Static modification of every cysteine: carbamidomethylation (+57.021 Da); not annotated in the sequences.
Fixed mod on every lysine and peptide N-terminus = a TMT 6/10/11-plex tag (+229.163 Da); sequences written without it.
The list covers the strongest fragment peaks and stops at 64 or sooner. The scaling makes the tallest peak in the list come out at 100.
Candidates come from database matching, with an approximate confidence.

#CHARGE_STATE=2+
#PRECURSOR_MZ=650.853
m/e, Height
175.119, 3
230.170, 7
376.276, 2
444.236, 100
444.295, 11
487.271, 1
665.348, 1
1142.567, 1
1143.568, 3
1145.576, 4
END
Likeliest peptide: SGYQMEK
Estimated confidence: 90%
PTMs: only the fixed ones; Bonds covered: 2 of 6; Order not shown by the fragments: S1-Q4, M5-E6
Peak identities:
mz,ion
230.170,cleaved tag
376.276,y1
665.348,b4

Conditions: Sample origin: Rattus norvegicus. The digesting enzyme was trypsin. Tandem mass spectra were obtained on LTQ Orbitrap Elite.